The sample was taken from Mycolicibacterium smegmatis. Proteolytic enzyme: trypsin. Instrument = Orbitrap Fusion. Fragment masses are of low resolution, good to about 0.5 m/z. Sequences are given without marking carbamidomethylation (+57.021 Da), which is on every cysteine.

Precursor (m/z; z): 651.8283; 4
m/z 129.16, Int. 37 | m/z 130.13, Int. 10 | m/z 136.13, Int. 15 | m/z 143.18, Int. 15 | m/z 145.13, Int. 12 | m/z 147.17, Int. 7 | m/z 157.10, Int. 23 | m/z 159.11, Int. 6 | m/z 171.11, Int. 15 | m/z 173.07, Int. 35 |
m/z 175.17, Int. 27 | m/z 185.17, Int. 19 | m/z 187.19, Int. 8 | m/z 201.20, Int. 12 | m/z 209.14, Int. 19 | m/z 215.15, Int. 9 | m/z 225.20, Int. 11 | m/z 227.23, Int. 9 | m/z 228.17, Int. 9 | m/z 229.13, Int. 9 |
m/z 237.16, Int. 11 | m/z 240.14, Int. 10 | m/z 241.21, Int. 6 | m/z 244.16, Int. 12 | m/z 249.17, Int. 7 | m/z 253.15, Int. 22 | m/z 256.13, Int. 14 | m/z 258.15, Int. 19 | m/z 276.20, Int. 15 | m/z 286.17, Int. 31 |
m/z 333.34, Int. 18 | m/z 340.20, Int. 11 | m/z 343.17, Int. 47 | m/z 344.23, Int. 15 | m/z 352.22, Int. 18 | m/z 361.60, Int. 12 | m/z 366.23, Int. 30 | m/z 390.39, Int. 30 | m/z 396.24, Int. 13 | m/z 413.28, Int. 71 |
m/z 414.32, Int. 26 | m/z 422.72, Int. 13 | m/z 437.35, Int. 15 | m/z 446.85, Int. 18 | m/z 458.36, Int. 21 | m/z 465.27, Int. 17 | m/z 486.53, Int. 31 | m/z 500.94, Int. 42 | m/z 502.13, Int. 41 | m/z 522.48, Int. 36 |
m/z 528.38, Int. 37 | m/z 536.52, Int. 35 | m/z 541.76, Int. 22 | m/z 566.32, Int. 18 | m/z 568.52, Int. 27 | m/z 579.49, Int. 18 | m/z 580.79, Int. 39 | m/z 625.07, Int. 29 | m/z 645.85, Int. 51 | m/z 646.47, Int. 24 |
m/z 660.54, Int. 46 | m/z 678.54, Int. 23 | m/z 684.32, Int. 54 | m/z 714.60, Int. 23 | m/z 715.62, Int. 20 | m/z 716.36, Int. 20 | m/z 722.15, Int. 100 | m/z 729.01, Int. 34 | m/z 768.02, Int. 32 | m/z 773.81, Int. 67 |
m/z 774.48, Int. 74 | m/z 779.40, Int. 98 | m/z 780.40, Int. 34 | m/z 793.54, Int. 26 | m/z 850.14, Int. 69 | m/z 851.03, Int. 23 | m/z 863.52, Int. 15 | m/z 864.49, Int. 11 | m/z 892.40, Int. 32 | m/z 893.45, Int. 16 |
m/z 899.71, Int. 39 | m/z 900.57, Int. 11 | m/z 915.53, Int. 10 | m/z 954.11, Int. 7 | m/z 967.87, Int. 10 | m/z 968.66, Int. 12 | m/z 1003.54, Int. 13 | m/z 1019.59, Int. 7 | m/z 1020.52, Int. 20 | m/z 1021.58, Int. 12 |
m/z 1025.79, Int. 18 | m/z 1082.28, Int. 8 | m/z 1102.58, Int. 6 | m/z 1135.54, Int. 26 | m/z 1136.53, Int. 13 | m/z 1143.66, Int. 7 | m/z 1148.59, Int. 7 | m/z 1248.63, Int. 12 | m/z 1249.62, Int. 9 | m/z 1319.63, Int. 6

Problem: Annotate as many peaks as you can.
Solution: y(1) +R = 175.17, y(2) +T = 276.20, y(3) +H = 413.28, y(4) +D = 528.38, y(5)++ +H = 333.34, y(7) +GG = 779.40, y(7)++ = 390.39, y(8) +L = 892.40, y(8)++ = 446.85, y(9) +Q = 1020.52, y(10) +D = 1135.54, y(10)++ = 568.52, y(11) +L = 1248.63, y(11)++ = 625.07, y(12) +A = 1319.63, y(12)++ = 660.54, y(13)++ +H = 729.01, y(13)+++ = 486.53, y(14)++ +E = 793.54, y(15)++ +L = 850.14, y(16)++ +V = 899.71, y(17)++ +H = 967.87, y(17)+++ = 645.85, y(18)++ +D = 1025.79, y(18)+++ = 684.32, y(19)++ +L = 1082.28, y(21)+++ +GV = 773.81, b(2) +DG = 173.07, b(3) +L = 286.17, b(4) +G = 343.17, b(10) = 1019.59, b(11) +E = 1148.59, y(1)-H2O = 157.10, y(3)-NH3 = 396.24, a(2) = 145.13, a(3) or y(2)-H2O = 258.15, y(3) M+1 = 414.32, y(7) M+1 = 780.40, y(8) M+1 = 893.45, y(9) M+1 = 1021.58, y(10) M+1 = 1136.53, y(11) M+1 = 1249.62

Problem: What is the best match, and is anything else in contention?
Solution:
- DGLGVLDHVLEHALDQLGGHDHTR (99%)

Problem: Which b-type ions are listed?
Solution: b2, b3, b4, b10 and b11.